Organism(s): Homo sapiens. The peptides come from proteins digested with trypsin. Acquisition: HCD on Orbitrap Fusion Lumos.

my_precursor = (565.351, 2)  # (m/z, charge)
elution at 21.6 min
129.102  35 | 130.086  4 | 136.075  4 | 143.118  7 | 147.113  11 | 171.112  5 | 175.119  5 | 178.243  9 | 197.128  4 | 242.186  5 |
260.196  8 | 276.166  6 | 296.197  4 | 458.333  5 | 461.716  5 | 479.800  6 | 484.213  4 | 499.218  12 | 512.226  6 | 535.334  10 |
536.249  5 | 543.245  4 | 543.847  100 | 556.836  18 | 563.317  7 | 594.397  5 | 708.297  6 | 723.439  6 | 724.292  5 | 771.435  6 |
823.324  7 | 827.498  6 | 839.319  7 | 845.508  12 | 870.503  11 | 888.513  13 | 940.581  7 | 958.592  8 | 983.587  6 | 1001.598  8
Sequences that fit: {"K[Carbamyl]LGSKDVVIK": "75%", "[Carbamyl]-KLGSKDVVIK": "15%"}
Source protein: Succinate--CoA ligase [ADP-forming] subunit beta, mitochondrial (SUCLA2, Q9P2R7)
Protein's organism: Homo sapiens
Precursor neutral mass: 1128.687 Da
Peaks accounted for for the first candidate: 129.102 y1-H2O+ | 130.086 y1-NH3+ | 147.113 y1+ | 242.186 y2-H2O+ | 260.196 y2+ | 458.333 y4+ | 479.800 y9++ | 556.836 precursor-NH3++ | 771.435 b7+ | 827.498 y8-H2O+ | 845.508 y8+ | 870.503 b8+ | 940.581 y9-H2O+ | 958.592 y9+ | 983.587 b9+